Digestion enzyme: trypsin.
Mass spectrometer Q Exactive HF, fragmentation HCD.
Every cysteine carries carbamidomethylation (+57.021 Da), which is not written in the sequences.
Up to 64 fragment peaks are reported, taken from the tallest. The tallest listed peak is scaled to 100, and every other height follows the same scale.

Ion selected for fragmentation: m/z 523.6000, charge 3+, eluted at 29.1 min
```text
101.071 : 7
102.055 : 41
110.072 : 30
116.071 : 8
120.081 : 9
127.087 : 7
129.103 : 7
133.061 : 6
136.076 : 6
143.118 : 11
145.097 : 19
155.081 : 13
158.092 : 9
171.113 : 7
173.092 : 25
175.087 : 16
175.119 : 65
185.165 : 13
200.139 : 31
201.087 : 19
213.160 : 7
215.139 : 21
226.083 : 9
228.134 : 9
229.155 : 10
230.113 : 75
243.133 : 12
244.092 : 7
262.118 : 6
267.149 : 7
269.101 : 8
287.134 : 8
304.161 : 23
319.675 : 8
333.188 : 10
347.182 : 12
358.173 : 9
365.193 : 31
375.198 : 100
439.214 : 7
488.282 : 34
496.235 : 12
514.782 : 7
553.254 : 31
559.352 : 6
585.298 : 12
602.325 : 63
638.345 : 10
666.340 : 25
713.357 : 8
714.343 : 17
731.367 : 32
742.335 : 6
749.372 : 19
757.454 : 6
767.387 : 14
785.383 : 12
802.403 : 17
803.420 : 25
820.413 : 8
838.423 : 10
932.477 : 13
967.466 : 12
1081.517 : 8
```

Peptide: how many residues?
Residues: 14.

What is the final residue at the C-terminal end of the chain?
Arginine [R].

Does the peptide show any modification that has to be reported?
The answer is no.

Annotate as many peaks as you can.
175.119 (y1 +R); 304.161 (y2 +E); 375.198 (y3 +A); 488.282 (y4 +I); 602.325 (y5 +N); 731.367 (y6 +E); 802.403 (y7 +A); 228.134 (b2 +NI); 365.193 (b3 +H); 496.235 (b4 +M); 553.254 (b5 +G); 666.340 (b6 +I); 767.387 (b7 +T); 838.423 (b8 +A); 967.466 (b9 +E); 1081.517 (b10 +N); 158.092 (y1-NH3); 287.134 (y2-NH3); 358.173 (y3-NH3); 585.298 (y5-NH3); 713.357 (y6-H2O); 714.343 (y6-NH3); 785.383 (y7-NH3); 347.182 (b3-H2O); 749.372 (b7-H2O); 820.413 (b8-H2O); 200.139 (a2); 638.345 (a6); 143.118 (int GI-CO); 145.097 (int TA-CO); 155.081 (int TA-H2O); 171.113 (int GI); 173.092 (int TA); 201.087 (int AE); 215.139 (int IT); 226.083 (int EN-H2O); 244.092 (int EN); 439.214 (int IHMG); 102.055 (imm(E)); 110.072 (imm(H))

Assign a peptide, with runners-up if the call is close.
NIHMGITAENIAER 0.99

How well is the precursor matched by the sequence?
Using the theoretical m/z of 523.5998, one obtains an error of +0.3 ppm.

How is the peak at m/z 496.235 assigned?
Assignment for m/z 496.235: b4, i.e. the first 4 residues (NIHM), charge 1+.

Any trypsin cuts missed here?
None present.